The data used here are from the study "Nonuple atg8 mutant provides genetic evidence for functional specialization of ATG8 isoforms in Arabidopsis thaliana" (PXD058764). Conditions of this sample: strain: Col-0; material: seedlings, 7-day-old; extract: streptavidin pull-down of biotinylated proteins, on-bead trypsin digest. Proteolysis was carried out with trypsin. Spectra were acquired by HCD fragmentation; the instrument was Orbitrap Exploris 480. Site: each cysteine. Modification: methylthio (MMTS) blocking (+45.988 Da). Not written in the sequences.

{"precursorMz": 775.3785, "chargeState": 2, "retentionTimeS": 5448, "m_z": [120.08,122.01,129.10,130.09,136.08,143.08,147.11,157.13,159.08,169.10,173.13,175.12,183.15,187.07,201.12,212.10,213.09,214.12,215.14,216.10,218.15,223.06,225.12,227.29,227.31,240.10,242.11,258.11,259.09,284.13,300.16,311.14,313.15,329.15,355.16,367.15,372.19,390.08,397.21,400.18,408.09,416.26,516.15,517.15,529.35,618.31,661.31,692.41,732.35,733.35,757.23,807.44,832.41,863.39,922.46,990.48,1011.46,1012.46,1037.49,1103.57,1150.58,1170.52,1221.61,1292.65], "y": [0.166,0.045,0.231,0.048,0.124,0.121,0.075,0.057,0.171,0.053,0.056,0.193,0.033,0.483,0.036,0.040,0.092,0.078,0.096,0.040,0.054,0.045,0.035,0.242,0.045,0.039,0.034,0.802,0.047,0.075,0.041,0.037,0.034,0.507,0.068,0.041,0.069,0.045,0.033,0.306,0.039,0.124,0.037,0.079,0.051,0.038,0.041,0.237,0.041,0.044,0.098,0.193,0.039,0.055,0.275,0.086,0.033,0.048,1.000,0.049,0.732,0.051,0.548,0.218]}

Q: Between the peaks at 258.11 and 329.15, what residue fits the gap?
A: Observed difference: 71.04. Matching residue: alanine (A). Residue mass: 71.04.

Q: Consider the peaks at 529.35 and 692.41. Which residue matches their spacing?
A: The difference is 163.06, which corresponds to tyrosine (Y), residue mass 163.06.

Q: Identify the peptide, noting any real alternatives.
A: DAAAAIDDDYLGAIR [near certain, 99%]

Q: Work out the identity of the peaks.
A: 136.08 = imm. Y, 143.08 = int AA, 159.08 = a2, 175.12 = y1, 187.07 = b2, 214.12 = int AAA, 240.10 = b3-H2O, 258.11 = b3, 300.16 = int AID, 311.14 = b4-H2O, 329.15 = b4, 372.19 = a5, 400.18 = b5, 416.26 = y4, 529.35 = y5, 692.41 = y6, 807.44 = y7, 922.46 = y8, 1037.49 = y9, 1150.58 = y10, 1221.61 = y11, 1292.65 = y12